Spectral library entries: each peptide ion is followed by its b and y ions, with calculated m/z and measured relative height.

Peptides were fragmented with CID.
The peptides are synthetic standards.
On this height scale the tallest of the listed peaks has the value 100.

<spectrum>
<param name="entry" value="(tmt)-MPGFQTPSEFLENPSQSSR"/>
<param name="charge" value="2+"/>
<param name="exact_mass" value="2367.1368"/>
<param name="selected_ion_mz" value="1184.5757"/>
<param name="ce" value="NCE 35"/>
<m_z>349.18 361.21 458.26 477.24 515.28 564.27 661.33 662.35 739.35 775.37 789.87 790.41 891.46 904.41 955.95 988.51 1004.47 1017.50 1075.54 1164.56 1204.59 1293.61 1351.66 1380.64 1464.74 1477.69 1578.74 1593.78 1706.80 1707.82 1853.87 1910.89</m_z>
<y>5 18 2 2 5 3 38 18 2 55 2 27 29 19 1 3 72 15 2 28 8 7 9 8 7 100 28 29 8 18 2 5</y>
<ion>"y3" "b1" "b2" "y4" "b3" "y5" "y6" "b4" "y13^2+" "y7" "y14^2+" "b5" "b6" "y8" "y17^2+" "b7" "y18^2+" "y9" "b8" "y10" "b9" "y11" "b10" "y12" "b11" "y13" "y14" "b12" "y15" "b13" "y16" "y17"</ion>
</spectrum>

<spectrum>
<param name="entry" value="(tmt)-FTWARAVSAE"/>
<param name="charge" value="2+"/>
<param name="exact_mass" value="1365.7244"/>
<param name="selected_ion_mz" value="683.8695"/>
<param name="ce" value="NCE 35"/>
<m_z>219.10 306.13 377.24 405.20 445.23 446.26 476.24 478.29 481.77 531.31 574.82 610.34 632.34 664.37 703.37 735.40 889.45 891.50 962.54 990.50 1061.61 1148.64 1219.68</m_z>
<y>4 4 37 1 2 65 3 28 23 46 56 100 14 33 20 32 44 7 5 93 10 6 3</y>
<ion>"y2" "y3" "b1" "y4" "y8^2+" "b5^2+" "y5" "b2" "b6^2+" "b7^2+" "b8^2+" "b9^2+" "y6" "b3" "y7" "b4" "y8" "b5" "b6" "y9" "b7" "b8" "b9"</ion>
</spectrum>

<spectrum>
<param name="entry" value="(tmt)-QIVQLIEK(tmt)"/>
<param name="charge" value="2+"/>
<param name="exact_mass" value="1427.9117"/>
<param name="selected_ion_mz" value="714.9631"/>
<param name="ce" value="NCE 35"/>
<m_z>358.23 376.28 471.31 505.32 570.38 618.40 698.44 731.49 811.52 859.55 924.61 958.61 1053.65 1071.70</m_z>
<y>94 66 93 77 81 77 71 55 71 69 54 100 47 75</y>
<ion>"b1" "y1" "b2" "y2" "b3" "y3" "b4" "y4" "b5" "y5" "b6" "y6" "b7" "y7"</ion>
</spectrum>

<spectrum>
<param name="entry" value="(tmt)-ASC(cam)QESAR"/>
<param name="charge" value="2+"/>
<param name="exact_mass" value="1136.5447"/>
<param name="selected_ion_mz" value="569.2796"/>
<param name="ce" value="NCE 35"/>
<m_z>175.12 231.62 301.21 333.19 388.24 419.18 462.23 548.27 590.29 676.33 750.32 805.37 837.35 892.40 963.44</m_z>
<y>23 2 27 67 13 1 7 55 7 37 12 100 49 36 64</y>
<ion>"y1" "y4^2+" "b1" "y3" "b2" "y7^2+" "y4" "b3" "y5" "b4" "y6" "b5" "y7" "b6" "b7"</ion>
</spectrum>

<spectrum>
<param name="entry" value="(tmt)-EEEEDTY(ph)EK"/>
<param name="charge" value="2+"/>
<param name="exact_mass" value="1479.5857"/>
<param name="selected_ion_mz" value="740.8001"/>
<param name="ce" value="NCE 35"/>
<m_z>276.16 359.21 368.13 432.65 488.26 497.18 519.19 617.30 620.23 735.26 746.34 861.37 864.30 962.42 993.34 1122.39 1205.44 1334.49</m_z>
<y>3 7 1 3 16 1 14 30 79 1 11 100 5 24 5 2 13 33</y>
<ion>"y2" "b1" "y5^2+" "y6^2+" "b2" "y7^2+" "y3" "b3" "y4" "y5" "b4" "b5" "y6" "b6" "y7" "y8" "b7" "b8"</ion>
</spectrum>

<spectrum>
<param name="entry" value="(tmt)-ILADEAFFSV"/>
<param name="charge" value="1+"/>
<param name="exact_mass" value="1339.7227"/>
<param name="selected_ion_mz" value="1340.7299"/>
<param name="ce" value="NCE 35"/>
<m_z>456.34 527.38 642.40 771.45 814.36 842.48 989.55 998.48 1136.62 1223.65</m_z>
<y>7 7 51 38 4 62 100 1 100 48</y>
<ion>"b2" "b3" "b4" "b5" "y7" "b6" "b7" "y9" "b8" "b9"</ion>
</spectrum>

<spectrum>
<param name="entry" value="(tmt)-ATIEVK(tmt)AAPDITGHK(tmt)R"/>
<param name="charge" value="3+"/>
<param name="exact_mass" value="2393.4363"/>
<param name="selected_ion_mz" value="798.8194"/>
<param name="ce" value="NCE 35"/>
<m_z>301.21 363.73 402.26 414.26 470.80 515.34 528.31 532.38 550.86 576.84 586.38 612.36 621.89 644.38 647.88 669.44 670.42 726.46 727.93 743.45 784.48 826.50 827.50 835.00 863.51 876.04 932.04 940.59 997.10 1047.63 1055.62 1100.71 1110.67 1152.67 1171.75 1223.71 1242.78 1294.74 1454.86</m_z>
<y>5 3 8 11 82 11 3 5 51 11 51 11 100 26 10 10 20 15 57 15 38 18 28 10 7 33 15 90 18 26 3 8 54 57 5 8 8 11 21</y>
<ion>"b1" "y4^2+" "b2" "y5^2+" "y6^2+" "b3" "y7^2+" "y2" "b6^2+" "y8^2+" "b7^2+" "y9^2+" "b8^2+" "b4" "y10^2+" "y3" "b9^2+" "y4" "b10^2+" "b5" "b11^2+" "y11^2+" "y5" "b12^2+" "b13^2+" "y12^2+" "b14^2+" "y6" "y14^2+" "y15^2+" "y7" "b6" "b15^2+" "y8" "b7" "y9" "b8" "y10" "b10"</ion>
</spectrum>

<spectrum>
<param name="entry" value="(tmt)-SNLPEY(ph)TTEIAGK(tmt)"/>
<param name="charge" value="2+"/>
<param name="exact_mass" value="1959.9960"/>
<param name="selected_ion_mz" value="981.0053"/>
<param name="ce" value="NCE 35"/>
<m_z>317.20 376.28 431.25 433.30 504.33 544.33 596.30 617.42 641.38 660.82 709.34 746.46 765.89 770.42 822.91 847.51 948.56 1013.45 1114.50 1191.59 1215.55 1320.63 1344.59 1417.68 1457.68 1528.71 1530.77 1585.73 1644.81</m_z>
<y>7 20 38 23 30 62 1 21 3 2 4 18 2 17 3 14 76 6 6 14 6 9 13 100 18 15 17 9 4</y>
<ion>"b1" "y1" "b2" "y2" "y3" "b3" "y8^2+" "y4" "b4" "y9^2+" "y10^2+" "y5" "y11^2+" "b5" "y12^2+" "y6" "y7" "b6" "b7" "y8" "b8" "y9" "b9" "y10" "b10" "b11" "y11" "b12" "y12"</ion>
</spectrum>

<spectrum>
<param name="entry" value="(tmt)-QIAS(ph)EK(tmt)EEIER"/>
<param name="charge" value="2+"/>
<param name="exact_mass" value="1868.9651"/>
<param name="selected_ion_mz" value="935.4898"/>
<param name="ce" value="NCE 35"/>
<m_z>304.16 338.17 358.23 417.25 471.31 516.80 542.35 546.29 581.32 598.33 662.85 664.82 675.33 709.35 727.37 756.88 783.91 838.39 848.43 1032.59 1161.63 1195.65 1324.69 1328.63 1399.67 1453.73 1512.75 1566.82 1695.86</m_z>
<y>14 5 43 22 36 18 53 66 14 4 14 13 42 5 56 44 23 70 85 100 85 17 26 12 10 18 22 11 62</y>
<ion>"y2" "y5^2+" "b1" "y3" "b2" "y6^2+" "b3" "y4" "y7^2+" "b6^2+" "b7^2+" "y8^2+" "y5" "b4" "b8^2+" "y10^2+" "b9^2+" "b5" "b10^2+" "y6" "y7" "b6" "b7" "y8" "y9" "b8" "y10" "b9" "b10"</ion>
</spectrum>

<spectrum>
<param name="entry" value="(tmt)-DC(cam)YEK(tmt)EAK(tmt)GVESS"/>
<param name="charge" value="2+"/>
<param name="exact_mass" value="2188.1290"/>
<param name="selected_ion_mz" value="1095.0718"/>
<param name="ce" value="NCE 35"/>
<m_z>345.20 478.21 505.23 518.28 642.32 668.29 677.84 696.91 761.43 797.33 835.47 842.96 856.47 884.98 906.51 922.98 934.51 999.03 1035.55 1042.55 1154.59 1283.63 1354.67 1392.81 1521.85 1684.92 1844.95</m_z>
<y>11 2 4 1 3 5 2 10 5 13 16 37 48 25 31 80 34 100 16 49 8 26 11 10 5 2 7</y>
<ion>"b1" "y5" "b2" "y8^2+" "b6^2+" "b3" "b7^2+" "y9^2+" "y10^2+" "b4" "y6" "y11^2+" "b8^2+" "b9^2+" "y7" "y12^2+" "b10^2+" "b11^2+" "y8" "b12^2+" "b5" "b6" "b7" "y9" "y10" "y11" "y12"</ion>
</spectrum>

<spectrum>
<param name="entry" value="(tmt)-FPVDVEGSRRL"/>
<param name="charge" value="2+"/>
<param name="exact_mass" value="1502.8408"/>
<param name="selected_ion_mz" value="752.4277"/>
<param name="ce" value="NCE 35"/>
<m_z>288.20 377.24 444.30 466.25 474.29 515.79 564.31 573.36 588.36 608.83 686.88 688.39 717.40 787.46 816.47 916.50 931.50 973.52 1127.62 1216.65</m_z>
<y>1 10 4 1 1 2 7 4 11 6 100 61 2 1 31 11 2 2 6 3</y>
<ion>"y2" "b1" "y3" "y8^2+" "b2" "y9^2+" "y10^2+" "b3" "y5" "b9^2+" "b10^2+" "b4" "y6" "b5" "y7" "b6" "y8" "b7" "y10" "b9"</ion>
</spectrum>